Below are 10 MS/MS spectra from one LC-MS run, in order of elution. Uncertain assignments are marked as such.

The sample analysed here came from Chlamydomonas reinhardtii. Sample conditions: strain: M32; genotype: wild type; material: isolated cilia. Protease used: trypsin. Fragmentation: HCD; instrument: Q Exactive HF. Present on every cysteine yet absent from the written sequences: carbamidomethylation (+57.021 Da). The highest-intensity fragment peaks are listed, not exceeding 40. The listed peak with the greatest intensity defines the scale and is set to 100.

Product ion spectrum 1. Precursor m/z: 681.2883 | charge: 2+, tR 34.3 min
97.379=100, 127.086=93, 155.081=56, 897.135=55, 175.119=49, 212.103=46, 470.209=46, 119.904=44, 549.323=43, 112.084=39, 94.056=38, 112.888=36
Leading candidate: GPGGGGGGGGGM[+15.9949]SGPMR
Conf.: possible
Alternatives: GPGGGGGGGGGMSGPM[+15.9949]R (unlikely)
Peak annotations (best match): 127.086 is a2, 155.081 is b2, 175.119 is y1, 212.103 is b3

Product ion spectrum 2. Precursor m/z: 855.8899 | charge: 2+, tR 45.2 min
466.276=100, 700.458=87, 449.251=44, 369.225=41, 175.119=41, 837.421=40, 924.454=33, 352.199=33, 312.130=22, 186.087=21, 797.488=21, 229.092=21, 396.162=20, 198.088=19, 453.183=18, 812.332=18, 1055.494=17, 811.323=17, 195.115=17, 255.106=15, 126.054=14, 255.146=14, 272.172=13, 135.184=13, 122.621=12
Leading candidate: AGGGGGGGANMSGGEGAPPPR
Conf.: probable
Peak annotations: 175.119 is y1, 186.087 is b3, 195.115 is int(PP), 229.092 is int(GGGG), 255.146 is y2-NH3, 272.172 is y2, 352.199 is y3-NH3, 369.225 is y3, 396.162 is b7-H2O, 449.251 is y4-NH3, 453.183 is b8-H2O, 466.276 is y4, 837.421 is y9, 924.454 is y10, 1055.494 is y11

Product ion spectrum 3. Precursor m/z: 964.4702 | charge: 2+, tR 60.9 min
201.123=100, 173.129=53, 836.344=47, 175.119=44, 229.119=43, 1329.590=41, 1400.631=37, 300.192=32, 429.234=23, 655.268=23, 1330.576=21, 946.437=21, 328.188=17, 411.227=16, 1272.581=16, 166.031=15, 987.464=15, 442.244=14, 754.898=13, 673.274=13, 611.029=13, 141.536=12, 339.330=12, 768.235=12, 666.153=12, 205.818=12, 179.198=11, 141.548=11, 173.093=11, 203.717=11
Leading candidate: TVVEVAGGGGGGGGGGGGGENAVR
Conf.: probable
Peak annotations: 173.129 is a2, 175.119 is y1, 201.123 is b2, 229.119 is int(VE), 300.192 is b3, 328.188 is int(VVE), 411.227 is b4-H2O, 429.234 is b4, 442.244 is y4-NH3, 987.464 is y12, 1329.590 is y18, 1400.631 is y19

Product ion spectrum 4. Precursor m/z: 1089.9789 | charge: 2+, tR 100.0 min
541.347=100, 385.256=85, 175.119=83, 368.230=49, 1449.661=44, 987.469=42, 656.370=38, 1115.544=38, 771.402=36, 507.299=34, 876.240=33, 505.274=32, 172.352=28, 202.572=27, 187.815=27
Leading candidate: SGGGGGGGGWGGGYGATDDDGVPLR
Conf.: probable
Peak annotations: 175.119 is y1, 368.230 is y3-NH3, 385.256 is y3, 541.347 is y5, 656.370 is y6, 771.402 is y7, 987.469 is y9, 1115.544 is y11, 1449.661 is y15

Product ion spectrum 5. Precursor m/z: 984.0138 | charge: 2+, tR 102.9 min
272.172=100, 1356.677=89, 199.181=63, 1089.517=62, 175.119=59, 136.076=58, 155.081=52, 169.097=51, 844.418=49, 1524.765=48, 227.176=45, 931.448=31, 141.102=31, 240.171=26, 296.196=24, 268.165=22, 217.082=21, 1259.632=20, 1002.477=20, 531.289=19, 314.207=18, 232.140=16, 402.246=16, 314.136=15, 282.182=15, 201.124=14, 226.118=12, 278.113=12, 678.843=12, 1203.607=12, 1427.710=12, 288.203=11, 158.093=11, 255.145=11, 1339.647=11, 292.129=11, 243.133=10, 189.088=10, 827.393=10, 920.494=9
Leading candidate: LLSEPAPGISASPSEENLR
Conf.: confident
Peak annotations: 141.102 is int(PA-CO), 155.081 is int(PG), 158.093 is y1-NH3, 169.097 is int(PA), 175.119 is y1, 189.088 is int(SE-CO), 199.181 is a2, 201.124 is int(LS), 217.082 is int(SE), 226.118 is int(APG), 227.176 is b2, 268.165 is int(PGI), 288.203 is y2, 296.196 is b3-H2O, 314.136 is int(SEP), 314.207 is b3, 402.246 is y3, 531.289 is y4, 678.843 is y13²⁺, 844.418 is y7, 931.448 is y8, 1002.477 is y9, 1089.517 is y10, 1259.632 is y12, 1339.647 is y13-NH3, 1356.677 is y13, 1427.710 is y14, 1524.765 is y15

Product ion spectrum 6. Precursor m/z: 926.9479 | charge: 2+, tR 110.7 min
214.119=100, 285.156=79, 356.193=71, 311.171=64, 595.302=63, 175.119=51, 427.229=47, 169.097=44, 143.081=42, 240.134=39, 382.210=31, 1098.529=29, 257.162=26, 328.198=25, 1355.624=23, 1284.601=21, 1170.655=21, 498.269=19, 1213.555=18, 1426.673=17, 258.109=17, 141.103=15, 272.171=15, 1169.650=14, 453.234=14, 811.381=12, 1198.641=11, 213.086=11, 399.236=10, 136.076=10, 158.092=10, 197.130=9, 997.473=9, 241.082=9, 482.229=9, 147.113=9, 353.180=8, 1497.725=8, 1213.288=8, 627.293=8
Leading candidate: AAAAAAAAADTSVTDAAFMR
Conf.: confident
Peak annotations: 143.081 is b2, 158.092 is y1-NH3, 175.119 is y1, 214.119 is b3, 257.162 is a4, 258.109 is int(AAD), 285.156 is b4, 328.198 is a5, 356.193 is b5, 399.236 is a6, 427.229 is b6, 453.234 is y3, 498.269 is b7, 595.302 is y5, 811.381 is y7, 997.473 is y9, 1098.529 is y10, 1213.555 is y11, 1284.601 is y12, 1355.624 is y13, 1426.673 is y14, 1497.725 is y15

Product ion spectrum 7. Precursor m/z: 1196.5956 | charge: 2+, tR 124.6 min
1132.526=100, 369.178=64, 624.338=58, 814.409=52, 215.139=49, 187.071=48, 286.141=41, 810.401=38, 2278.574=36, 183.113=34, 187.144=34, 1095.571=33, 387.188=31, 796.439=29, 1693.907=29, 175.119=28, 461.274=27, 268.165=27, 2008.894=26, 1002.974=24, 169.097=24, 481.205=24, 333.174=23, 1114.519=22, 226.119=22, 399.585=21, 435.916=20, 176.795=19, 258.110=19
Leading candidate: GEVTLEAEGSGPAVLTAGEYSGAVK
Conf.: probable
Peak annotations: 187.071 is b2, 226.119 is int(GPA), 258.110 is int(AEG), 268.165 is int(PAV), 286.141 is b3, 369.178 is b4-H2O, 387.188 is b4, 461.274 is y5, 624.338 is y6, 810.401 is y8, 1095.571 is y11

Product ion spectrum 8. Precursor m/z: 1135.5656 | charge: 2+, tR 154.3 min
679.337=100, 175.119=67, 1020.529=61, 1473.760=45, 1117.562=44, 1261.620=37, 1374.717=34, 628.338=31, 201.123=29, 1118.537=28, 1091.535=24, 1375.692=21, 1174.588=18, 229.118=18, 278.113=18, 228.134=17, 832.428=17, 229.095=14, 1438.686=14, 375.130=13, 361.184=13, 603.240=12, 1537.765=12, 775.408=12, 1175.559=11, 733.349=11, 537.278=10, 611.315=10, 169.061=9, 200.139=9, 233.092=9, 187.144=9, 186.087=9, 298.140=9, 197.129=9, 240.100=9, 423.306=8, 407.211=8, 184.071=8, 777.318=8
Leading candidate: DLYNNIVLSGGTTM[+15.9949]FPGIADR
Conf.: probable
Peak annotations: 175.119 is y1, 201.123 is a2, 229.118 is b2, 361.184 is y3, 603.240 is b5-NH3, 611.315 is y6-NH3, 628.338 is y6, 733.349 is b6, 775.408 is y7, 832.428 is b7, 1117.562 is y11-CH4SO, 1174.588 is y12-CH4SO, 1261.620 is y13-CH4SO, 1438.686 is y14, 1473.760 is y15-CH4SO, 1537.765 is y15

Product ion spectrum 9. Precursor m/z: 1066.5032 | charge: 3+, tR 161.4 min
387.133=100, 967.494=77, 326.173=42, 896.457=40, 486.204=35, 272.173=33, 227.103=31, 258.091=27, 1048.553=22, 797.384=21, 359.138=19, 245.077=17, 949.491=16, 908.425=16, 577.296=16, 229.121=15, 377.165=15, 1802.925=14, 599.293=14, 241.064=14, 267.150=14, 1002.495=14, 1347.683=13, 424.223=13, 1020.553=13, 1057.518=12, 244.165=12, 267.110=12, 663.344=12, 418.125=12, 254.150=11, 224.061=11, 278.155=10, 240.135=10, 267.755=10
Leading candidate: CPEVLFNPNM[+15.9949]IGM[+15.9949]EAVGIHDTTFNSIMK
Conf.: possible
Peak annotations: 258.091 is b2, 278.155 is y2, 326.173 is int(PEV), 359.138 is a3, 387.133 is b3, 486.204 is b4, 599.293 is b5

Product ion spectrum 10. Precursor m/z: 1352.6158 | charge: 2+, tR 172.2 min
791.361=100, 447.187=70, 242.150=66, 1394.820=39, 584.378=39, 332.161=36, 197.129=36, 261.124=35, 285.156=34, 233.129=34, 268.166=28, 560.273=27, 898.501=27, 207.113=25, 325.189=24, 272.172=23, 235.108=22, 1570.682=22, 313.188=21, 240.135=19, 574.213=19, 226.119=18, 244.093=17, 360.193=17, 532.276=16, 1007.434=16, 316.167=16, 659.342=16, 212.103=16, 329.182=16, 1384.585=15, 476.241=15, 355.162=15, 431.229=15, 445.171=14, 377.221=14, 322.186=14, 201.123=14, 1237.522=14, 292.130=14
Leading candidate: GLAYAPYADLVWFETSEPSMEEAK
Conf.: probable
Peak annotations: 201.123 is y2-NH3, 242.150 is b3, 329.182 is y3-H2O, 332.161 is int(YAP), 447.187 is int(PYAD), 476.241 is y4, 560.273 is int(PYADL), 659.342 is int(PYADLV), 791.361 is y7, 1007.434 is y9, 1237.522 is y11, 1384.585 is y12, 1570.682 is y13